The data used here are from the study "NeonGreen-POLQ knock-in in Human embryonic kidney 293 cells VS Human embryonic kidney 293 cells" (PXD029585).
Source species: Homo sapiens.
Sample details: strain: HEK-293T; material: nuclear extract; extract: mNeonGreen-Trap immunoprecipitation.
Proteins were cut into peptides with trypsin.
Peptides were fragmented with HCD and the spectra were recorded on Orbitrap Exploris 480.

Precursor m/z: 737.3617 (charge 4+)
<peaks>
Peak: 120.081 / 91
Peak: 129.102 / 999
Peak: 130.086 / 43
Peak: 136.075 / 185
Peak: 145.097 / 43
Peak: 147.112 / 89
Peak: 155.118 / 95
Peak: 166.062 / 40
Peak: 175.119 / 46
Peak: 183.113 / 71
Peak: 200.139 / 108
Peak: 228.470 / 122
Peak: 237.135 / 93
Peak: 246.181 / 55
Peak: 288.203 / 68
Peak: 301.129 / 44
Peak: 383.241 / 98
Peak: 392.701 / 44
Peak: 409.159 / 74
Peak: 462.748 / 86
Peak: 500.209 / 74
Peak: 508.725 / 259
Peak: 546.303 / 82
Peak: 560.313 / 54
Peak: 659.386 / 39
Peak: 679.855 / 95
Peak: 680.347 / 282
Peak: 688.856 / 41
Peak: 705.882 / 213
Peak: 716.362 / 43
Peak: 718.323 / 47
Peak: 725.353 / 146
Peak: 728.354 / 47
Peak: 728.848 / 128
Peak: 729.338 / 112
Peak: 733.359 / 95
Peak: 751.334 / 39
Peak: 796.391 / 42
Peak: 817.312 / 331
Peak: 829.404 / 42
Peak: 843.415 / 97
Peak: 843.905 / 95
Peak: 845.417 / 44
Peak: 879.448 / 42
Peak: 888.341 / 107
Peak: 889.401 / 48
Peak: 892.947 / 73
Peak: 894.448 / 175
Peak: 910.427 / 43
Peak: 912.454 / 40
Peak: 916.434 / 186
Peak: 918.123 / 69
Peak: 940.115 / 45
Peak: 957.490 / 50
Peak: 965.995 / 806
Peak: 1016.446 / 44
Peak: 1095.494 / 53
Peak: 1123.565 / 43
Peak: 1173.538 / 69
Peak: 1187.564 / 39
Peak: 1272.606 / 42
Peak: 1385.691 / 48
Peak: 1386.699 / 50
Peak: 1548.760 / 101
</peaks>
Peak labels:
147.112: y1+ +K
246.181: y2+ +V
383.241: y3+ +H
546.303: y4+ +Y
659.386: y5+ +I
965.995: y17++
916.434: y24+++
940.115: y25+++ +A
200.139: b2+ +KA
392.701: b7++
1016.446: b9+ +PC[+31.9898]
508.725: b9++
129.102: y1-H2O+
130.086: y1-NH3+
957.490: y17-NH3++
183.113: b2-NH3+
500.209: b9-NH3++
136.075: Imm-Y
Sequences that fit:
* KAPSRDEPC[+31.9898]SSTSRPALEEDVIYHVK: weak, 40%
* something unlisted: weak, 60%
Measured neutral mass: 2945.418 Da